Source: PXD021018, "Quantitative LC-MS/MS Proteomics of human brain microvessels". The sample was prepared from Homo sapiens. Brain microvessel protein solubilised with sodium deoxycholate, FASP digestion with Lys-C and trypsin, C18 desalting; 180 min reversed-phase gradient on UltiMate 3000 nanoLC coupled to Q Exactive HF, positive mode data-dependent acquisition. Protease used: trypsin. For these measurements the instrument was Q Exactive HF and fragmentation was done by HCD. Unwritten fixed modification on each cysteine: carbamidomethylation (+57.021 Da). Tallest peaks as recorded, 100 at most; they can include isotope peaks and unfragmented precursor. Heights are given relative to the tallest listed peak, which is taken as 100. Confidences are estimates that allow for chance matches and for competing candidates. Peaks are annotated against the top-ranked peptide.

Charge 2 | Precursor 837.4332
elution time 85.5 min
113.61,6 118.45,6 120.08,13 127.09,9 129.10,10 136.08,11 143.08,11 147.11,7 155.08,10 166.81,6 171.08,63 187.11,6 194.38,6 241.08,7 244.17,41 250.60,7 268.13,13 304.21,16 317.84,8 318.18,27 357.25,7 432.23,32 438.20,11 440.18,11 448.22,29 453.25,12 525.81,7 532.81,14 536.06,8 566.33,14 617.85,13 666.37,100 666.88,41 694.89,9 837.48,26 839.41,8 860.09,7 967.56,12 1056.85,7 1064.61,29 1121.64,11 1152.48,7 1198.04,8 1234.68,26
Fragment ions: 129.10 [y1-H2O], 147.11 [y1], 268.13 [internal P(+15.99)GP], 438.20 [internal P(+15.99)GPP(+15.99)G], 440.18 [b5], 448.22 [y4], 532.81 [y10++], 617.85 [y12++], 666.37 [y13++], 666.88 [y13++ iso1], 694.89 [y14++], 967.56 [y9], 1064.61 [y10], 1121.64 [y11], 1234.68 [y12]
Best match: GDP(+15.99)GPP(+15.99)GPPPVILP(+15.99)GMK (confidence 60%); or GDP(+15.99)GPP(+15.99)GPPPVILPGM(+15.99)K (confidence 5%); or other (confidence 35%)
Too few site-determining ions to place the modification firmly.